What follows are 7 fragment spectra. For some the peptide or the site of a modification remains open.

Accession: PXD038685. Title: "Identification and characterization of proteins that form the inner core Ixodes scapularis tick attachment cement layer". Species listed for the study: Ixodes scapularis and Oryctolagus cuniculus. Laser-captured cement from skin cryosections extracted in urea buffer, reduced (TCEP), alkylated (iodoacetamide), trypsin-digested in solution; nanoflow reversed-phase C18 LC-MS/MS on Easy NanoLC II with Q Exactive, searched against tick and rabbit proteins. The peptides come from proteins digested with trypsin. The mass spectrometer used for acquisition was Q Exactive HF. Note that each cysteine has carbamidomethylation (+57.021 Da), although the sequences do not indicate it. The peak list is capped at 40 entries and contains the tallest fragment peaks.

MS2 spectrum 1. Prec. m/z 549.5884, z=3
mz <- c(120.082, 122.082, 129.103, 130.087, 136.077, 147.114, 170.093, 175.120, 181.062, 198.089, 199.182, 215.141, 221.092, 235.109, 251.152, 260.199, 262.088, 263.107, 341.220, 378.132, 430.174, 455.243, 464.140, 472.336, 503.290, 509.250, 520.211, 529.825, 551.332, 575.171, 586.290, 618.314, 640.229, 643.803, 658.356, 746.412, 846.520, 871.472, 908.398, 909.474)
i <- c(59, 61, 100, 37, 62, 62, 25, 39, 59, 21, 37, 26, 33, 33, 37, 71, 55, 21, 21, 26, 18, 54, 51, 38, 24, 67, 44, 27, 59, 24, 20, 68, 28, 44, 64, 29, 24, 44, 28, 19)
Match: NM[Oxidation]VDFDYKDNEIK
Conf.: secure
Calculated mass: 1645.7294 Da
Observed mass: 1645.743 Da
Residues whose order the peaks leave open: N1-M2, F5-D6, N10-E11
Fragment matches: y1 = 147.114, y2 = 260.199, y4 = 503.290, y5 = 618.314, y6 = 746.412, y7 = 909.474, y7++ = 455.243, y9++ = 586.290, y10++ = 643.803, b2 = 262.088, y1-H2O = 129.103, y1-NH3 = 130.087, b2-CH4SO = 198.089, int DFD = 378.132, imm. F = 120.082, imm. Y = 136.077

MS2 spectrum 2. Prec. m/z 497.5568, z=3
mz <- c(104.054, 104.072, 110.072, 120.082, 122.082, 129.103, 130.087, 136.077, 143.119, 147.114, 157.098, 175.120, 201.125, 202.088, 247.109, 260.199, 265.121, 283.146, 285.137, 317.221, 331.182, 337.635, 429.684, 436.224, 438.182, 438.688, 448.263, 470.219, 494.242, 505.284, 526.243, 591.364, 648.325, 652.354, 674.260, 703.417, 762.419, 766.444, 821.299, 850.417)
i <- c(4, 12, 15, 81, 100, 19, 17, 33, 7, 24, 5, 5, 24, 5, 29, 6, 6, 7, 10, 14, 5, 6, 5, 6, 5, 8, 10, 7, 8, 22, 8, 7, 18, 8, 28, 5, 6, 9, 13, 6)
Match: EYFHDM[Oxidation]FGMGIK
Conf.: secure
Calculated mass: 1489.6370 Da
Observed mass: 1489.649 Da
Residues whose order the peaks leave open: E1-F3, H4-M6
Fragment matches: y1 = 147.114, y2 = 260.199, y3 = 317.221, y4 = 448.263, y5 = 505.284, y6 = 652.354, y9++ = 526.243, y1-H2O = 129.103, y1-NH3 = 130.087, y8-CH4SO = 850.417, y9-CH4SO++ = 494.242, b5-H2O = 674.260, b5-H2O++ = 337.635, b6-H2O = 821.299, a2 = 265.121, int FH = 285.137, imm. M = 104.054, imm. H = 110.072, imm. F = 120.082, imm. Y = 136.077

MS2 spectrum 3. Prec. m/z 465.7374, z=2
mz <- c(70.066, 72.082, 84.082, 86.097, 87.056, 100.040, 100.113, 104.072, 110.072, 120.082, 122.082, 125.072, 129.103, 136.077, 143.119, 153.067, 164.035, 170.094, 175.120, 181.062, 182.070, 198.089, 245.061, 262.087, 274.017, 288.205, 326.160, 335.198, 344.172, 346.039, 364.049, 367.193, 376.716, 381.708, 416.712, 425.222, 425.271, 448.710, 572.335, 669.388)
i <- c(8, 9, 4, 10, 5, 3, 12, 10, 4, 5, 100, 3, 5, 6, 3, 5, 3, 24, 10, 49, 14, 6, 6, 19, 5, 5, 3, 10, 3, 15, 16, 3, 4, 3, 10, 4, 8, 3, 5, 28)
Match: NM[Oxidation]PFHIR
Conf.: secure
Calculated mass: 929.4542 Da
Observed mass: 929.460 Da
Residues whose order the peaks leave open: N1-M2, F4-H5
Fragment matches: y1 = 175.120, y2 = 288.205, y4 = 572.335, y5 = 669.388, y5++ = 335.198, b2 = 262.087, b2-CH4SO = 198.089, b2-NH3 = 245.061, a1 = 87.056, imm. P = 70.066, imm. L/I = 86.097, imm. H = 110.072, imm. F = 120.082

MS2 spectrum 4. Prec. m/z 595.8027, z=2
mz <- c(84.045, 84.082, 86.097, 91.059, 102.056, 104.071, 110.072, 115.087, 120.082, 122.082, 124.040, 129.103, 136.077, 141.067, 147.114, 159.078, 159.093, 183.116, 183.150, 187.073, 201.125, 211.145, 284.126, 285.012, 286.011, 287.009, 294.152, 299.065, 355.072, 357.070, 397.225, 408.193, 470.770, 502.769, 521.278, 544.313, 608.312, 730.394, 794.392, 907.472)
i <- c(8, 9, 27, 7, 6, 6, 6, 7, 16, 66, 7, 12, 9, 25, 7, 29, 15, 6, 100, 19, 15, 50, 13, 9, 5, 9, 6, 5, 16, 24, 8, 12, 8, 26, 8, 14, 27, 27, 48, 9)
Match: GEPLWSINM[Oxidation]K
Conf.: secure
Calculated mass: 1189.5801 Da
Observed mass: 1189.591 Da
Residues whose order the peaks leave open: G1-E2
Fragment matches: y1 = 147.114, y2 = 294.152, y3 = 408.193, y4 = 521.278, y5 = 608.312, y6 = 794.392, y7 = 907.472, y8++ = 502.769, b2 = 187.073, b3 = 284.126, y1-H2O = 129.103, y5-CH4SO = 544.313, y6-CH4SO = 730.394, y8-CH4SO++ = 470.770, a2 = 159.078, int PLW = 397.225, imm. E-H2O = 84.045, imm. K-NH3 = 84.082, imm. L/I = 86.097, imm. E = 102.056, imm. W = 159.093

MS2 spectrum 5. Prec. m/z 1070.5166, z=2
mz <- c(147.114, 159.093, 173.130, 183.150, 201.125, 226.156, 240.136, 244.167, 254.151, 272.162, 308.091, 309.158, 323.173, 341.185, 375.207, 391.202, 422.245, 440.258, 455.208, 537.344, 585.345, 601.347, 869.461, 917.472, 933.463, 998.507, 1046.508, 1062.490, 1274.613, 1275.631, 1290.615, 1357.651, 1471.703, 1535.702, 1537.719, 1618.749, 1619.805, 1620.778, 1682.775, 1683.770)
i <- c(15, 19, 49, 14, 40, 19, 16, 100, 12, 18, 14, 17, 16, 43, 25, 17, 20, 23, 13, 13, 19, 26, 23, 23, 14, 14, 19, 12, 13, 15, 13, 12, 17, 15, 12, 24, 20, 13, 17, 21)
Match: SIASVFNM[Oxidation]DLEAM[Oxidation]NPIMPK
Conf.: uncertain
Other possibilities: SIASVFNMDLEAM[Oxidation]NPIM[Oxidation]PK (outside chance); SIASVFNM[Oxidation]DLEAMNPIM[Oxidation]PK (outside chance)
Observed mass: 2139.019 Da
Fragment matches (top candidate): y1 = 147.114, y2 = 244.167, y3 = 375.207, y5 = 585.345, y8 = 917.472, y9 = 1046.508, y11 = 1274.613, y13 = 1535.702, y14 = 1682.775, b2 = 201.125, b3 = 272.162, y2-H2O = 226.156, y12-CH4SO = 1357.651, y13-CH4SO = 1471.703, b3-H2O = 254.151, b4-H2O = 341.185, b5-H2O = 440.258, a2 = 173.130, y14 13C = 1683.770

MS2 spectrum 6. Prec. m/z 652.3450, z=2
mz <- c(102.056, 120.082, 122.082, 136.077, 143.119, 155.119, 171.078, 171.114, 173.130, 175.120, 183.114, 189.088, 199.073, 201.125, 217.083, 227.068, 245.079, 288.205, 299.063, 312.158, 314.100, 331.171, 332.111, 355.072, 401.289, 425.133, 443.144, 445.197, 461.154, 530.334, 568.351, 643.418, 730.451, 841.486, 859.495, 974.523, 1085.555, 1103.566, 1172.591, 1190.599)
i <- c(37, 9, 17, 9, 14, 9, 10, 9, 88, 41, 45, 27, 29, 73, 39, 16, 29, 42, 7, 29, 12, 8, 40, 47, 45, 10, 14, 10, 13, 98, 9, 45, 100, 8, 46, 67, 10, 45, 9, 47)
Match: ISEDESIEILR
Conf.: secure
Calculated mass: 1302.6667 Da
Observed mass: 1302.675 Da
Residues whose order the peaks leave open: none
Fragment matches: y1 = 175.120, y2 = 288.205, y3 = 401.289, y4 = 530.334, y5 = 643.418, y6 = 730.451, y7 = 859.495, y8 = 974.523, y9 = 1103.566, y10 = 1190.599, b2 = 201.125, b4 = 445.197, y7-H2O = 841.486, y9-H2O = 1085.555, y10-H2O = 1172.591, b2-H2O = 183.114, b3-H2O = 312.158, a2 = 173.130, int SE-CO = 189.088, int SE-H2O = 199.073, int SE = 217.083, int ED-H2O = 227.068, int ED = 245.079, int SED-H2O = 314.100, int SED = 332.111, int SEDE = 461.154, imm. E = 102.056

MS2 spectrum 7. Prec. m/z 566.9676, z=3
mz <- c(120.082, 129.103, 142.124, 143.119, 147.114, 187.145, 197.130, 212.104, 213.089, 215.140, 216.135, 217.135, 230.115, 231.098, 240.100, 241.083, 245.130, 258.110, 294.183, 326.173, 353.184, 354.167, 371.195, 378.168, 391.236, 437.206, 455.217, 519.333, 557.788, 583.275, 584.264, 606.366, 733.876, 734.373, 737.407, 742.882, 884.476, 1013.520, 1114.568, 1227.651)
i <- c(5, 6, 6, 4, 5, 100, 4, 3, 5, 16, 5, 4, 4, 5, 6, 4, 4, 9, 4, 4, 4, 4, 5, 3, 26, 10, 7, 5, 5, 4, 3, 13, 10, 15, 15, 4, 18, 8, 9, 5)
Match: TIQELTEFMSKPFK
Conf.: secure
Calculated mass: 1697.8698 Da
Observed mass: 1697.881 Da
Residues whose order the peaks leave open: T1-I2, Q3-E4
Fragment matches: y1 = 147.114, y2 = 294.183, y3 = 391.236, y4 = 519.333, y5 = 606.366, y6 = 737.407, y7 = 884.476, y8 = 1013.520, y9 = 1114.568, y9++ = 557.788, y10 = 1227.651, y12++ = 742.882, b2 = 215.140, y1-H2O = 129.103, y12-H2O++ = 733.876, y12-NH3++ = 734.373, b2-H2O = 197.130, b3-NH3 = 326.173, b4-NH3 = 455.217, a2 = 187.145, int TE-H2O = 213.089, int SK = 216.135, int PF-CO = 217.135, int QE-CO = 230.115, int TE = 231.098, int QE-H2O = 240.100, int PF = 245.130, int QE = 258.110, int IQE-H2O = 353.184, int IQE = 371.195, int TEF = 378.168, imm. F = 120.082